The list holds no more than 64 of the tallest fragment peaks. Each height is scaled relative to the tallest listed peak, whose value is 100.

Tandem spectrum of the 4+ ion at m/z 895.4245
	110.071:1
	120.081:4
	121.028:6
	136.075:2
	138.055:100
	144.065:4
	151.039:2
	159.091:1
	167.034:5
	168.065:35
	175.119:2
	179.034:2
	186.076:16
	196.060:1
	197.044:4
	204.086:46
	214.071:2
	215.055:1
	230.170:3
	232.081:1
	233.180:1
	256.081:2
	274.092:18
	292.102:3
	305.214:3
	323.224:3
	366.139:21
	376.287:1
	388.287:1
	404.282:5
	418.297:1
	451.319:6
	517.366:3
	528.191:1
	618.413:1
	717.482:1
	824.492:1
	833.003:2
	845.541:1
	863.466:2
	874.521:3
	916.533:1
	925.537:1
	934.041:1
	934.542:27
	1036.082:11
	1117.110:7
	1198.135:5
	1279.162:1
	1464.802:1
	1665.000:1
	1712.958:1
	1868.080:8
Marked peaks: 175.119: y1 | 404.282: b1 | 517.366: b2 | 618.413: b3 | 717.482: b4 | 845.541: b5 | 376.287: a1 | 138.055: HexNAc fragment | 144.065: HexNAc fragment | 168.065: HexNAc-2H2O | 186.076: HexNAc-H2O | 204.086: HexNAc | 274.092: NeuAc-H2O | 292.102: NeuAc | 366.139: HexHexNAc | 528.191: Hex2HexNAc | 833.003: Y0++ | 934.542: Y1++ | 1036.082: Y2++ | 1117.110: Y3++ | 1198.135: Y4++ | 1279.162: Y5++ | 1665.000: Y0 | 1868.080: Y1 | 120.081: imm. F | 305.214: whole tag
Top candidate: [+304.2071]-VITVQVAN[+1913.6770]FTLR
Match confidence: 90%
Could also be: none in contention
Modified residues: a TMTpro tag on the N-terminus and an N-glycan of composition HexNAc4Hex5NeuAc1 on N8
Intensity explained: 85%
Backbone bonds with an ion: 6 of 11
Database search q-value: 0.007
Protein's organism: Homo sapiens
Observed mass: 3577.669 Da

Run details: Sample: Homo sapiens. The sample was digested using trypsin. Spectra from Orbitrap Exploris 480, fragmentation method HCD.